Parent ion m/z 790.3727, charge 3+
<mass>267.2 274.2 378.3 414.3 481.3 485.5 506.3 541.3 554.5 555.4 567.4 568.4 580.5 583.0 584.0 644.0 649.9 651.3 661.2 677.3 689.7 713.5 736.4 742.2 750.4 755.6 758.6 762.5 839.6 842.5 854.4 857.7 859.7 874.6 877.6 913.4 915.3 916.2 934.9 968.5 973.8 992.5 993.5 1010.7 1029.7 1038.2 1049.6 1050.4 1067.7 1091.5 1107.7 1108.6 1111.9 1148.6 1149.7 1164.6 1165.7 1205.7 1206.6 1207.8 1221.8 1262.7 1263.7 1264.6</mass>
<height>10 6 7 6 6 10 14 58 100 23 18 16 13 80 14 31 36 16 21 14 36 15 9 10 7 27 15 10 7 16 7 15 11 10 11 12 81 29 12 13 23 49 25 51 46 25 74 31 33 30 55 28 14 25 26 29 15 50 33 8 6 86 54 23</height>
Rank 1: FFEARPED(+57.02)VNPPKEDYGSSK
Conf.: very low
Other contenders: FFEARPEDVNPPKED(+57.02)YGSSK (very low); FFEARPE(+57.02)DVNPPKEDYGSSK (very low); FFEARPEDVNPPKE(+57.02)DYGSSK (very low)
The fragments leave the site open.
Peak identities under the best match: 267.2 a2, 378.3 y4, 541.3 y5, 554.5 y10(2+), 651.3 b5, 661.2 y12(2+), 857.7 b14(2+), 877.6 b7, 913.4 y8, 915.3 b15(2+), 973.8 y17(2+), 1010.7 y9, 1038.2 y18(2+), 1049.6 b8, 1050.4 b8 isotope, 1107.7 y10, 1108.6 y10 isotope, 1111.9 y19(2+), 1148.6 b9, 1221.8 y11, 1262.7 b10, 1263.7 b10 isotope

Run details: Source organism: Homo sapiens. The sample: strain: MDA-MB-231; material: cells; extract: avidin pulldown of biotinylated proteins. The proteins underwent trypsin digestion. The instrument was LTQ Orbitrap Velos. Fragment tolerance: 0.5 m/z.